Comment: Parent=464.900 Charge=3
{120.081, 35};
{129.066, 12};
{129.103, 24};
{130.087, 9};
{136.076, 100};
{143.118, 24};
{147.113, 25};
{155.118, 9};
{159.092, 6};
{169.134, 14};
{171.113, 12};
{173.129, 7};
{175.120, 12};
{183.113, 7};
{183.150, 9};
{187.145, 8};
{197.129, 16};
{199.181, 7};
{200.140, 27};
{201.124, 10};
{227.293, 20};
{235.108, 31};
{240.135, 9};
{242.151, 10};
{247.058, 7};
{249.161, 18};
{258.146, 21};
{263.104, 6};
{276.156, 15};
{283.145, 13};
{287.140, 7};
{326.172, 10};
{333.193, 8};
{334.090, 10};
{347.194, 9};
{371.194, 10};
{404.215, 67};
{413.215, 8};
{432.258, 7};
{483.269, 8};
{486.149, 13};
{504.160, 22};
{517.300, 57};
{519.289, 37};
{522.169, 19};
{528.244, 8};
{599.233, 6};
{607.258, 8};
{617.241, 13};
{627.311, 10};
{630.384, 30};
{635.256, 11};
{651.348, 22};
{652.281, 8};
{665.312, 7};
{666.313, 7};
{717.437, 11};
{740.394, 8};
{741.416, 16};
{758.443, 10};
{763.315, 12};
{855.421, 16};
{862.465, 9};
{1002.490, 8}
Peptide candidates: {"C[Methylthio]PSSTLQILGAEK": "99%"}
PTMs: methylthio (MMTS) blocking on C1
Theoretical neutral mass: 1391.6789 Da
Matched intensity: 39%
Bonds covered: 10 of 12
Precursor neutral mass: 1391.678 Da
Residues the ladder does not order: C1-P2, S4-T5
Interpreted peaks: 129.103 is y1-H2O; 130.087 is y1-NH3; 147.113 is y1; 242.151 is LGA internal; 247.058 is b2; 258.146 is y2-H2O; 276.156 is y2; 334.090 is b3; 347.194 is y3; 371.194 is LGAE internal; 404.215 is y4; 504.160 is b5-H2O; 517.300 is y5; 522.169 is b5; 607.258 is a6; 617.241 is b6-H2O; 630.384 is y6; 635.256 is b6; 741.416 is y7-NH3; 758.443 is y7; 763.315 is b7

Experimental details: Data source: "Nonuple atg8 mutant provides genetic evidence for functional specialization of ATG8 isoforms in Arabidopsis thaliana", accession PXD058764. Sample species: Arabidopsis thaliana. Conditions of this sample: strain: Col-0; material: seedlings, 7-day-old; extract: streptavidin pull-down of biotinylated proteins, on-bead trypsin digest. Cleaved with trypsin. Fragmentation: HCD; instrument: Orbitrap Exploris 480.